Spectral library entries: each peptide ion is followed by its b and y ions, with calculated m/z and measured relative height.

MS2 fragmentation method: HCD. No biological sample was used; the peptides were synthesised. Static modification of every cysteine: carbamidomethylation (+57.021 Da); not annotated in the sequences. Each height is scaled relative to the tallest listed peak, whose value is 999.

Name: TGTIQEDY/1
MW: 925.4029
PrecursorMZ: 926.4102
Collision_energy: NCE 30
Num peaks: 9
159.076 110 b2
182.081 290 y1
260.124 999 b3
297.108 420 y2
373.208 250 b4
501.267 230 b5
554.209 310 y4
630.309 120 b6
745.336 120 b7

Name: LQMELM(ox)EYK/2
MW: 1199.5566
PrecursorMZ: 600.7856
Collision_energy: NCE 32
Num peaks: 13
147.113 80 y1
242.150 869 b2
310.176 190 y2
373.190 40 b3
439.219 130 y3
480.214 20 y7 2+
502.233 20 b4
544.244 20 y8 2+
586.254 220 y4
699.338 240 y5
828.381 290 y6
959.421 999 y7
1087.480 60 y8

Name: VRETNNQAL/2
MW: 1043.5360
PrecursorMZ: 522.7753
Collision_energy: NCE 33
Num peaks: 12
132.102 549 y1
203.139 460 y2
256.177 140 b2
357.680 559 b6 2+
385.219 140 b3
421.709 440 b7 2+
457.228 200 b8 2+
486.267 190 b4
600.310 659 b5
714.353 889 b6
842.411 999 b7
913.449 400 b8

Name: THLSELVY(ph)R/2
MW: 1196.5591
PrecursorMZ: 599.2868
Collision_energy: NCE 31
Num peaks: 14
175.119 70 y1
239.114 989 b2
352.198 390 b3
418.149 80 y2
439.230 40 b4
517.217 80 y3
548.763 270 y8 2+
568.273 30 b5
630.301 150 y4
681.357 30 b6
759.344 90 y5
780.425 20 b7
846.376 859 y6
959.460 999 y7

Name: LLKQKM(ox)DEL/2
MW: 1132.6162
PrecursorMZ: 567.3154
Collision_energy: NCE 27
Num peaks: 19
132.102 45 y1
227.175 326 b2
261.145 45 y2
355.270 45 b3
376.171 22 y3
379.733 11 b6 2+
437.247 191 b7 2+
454.231 999 y7 2+
483.329 135 b4
501.768 719 b8 2+
510.773 819 y8 2+
523.207 67 y4
611.424 67 b5
651.302 168 y5
779.360 314 y6
873.486 135 b7
907.455 741 y7
1002.529 67 b8
1020.539 112 y8

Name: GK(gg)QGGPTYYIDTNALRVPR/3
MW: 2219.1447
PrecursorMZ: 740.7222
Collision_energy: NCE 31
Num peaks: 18
175.119 20 y1
186.124 40 y3 2+
272.172 30 y2
300.167 180 b2
428.225 150 b3
463.780 150 y8 2+
485.247 20 b4
521.294 30 y9 2+
542.268 30 b5
577.836 40 y10 2+
659.367 90 y11 2+
740.899 240 y12 2+
791.423 20 y13 2+
839.949 260 y14 2+
868.460 250 y15 2+
896.971 999 y16 2+
926.553 70 y8
961.000 829 y17 2+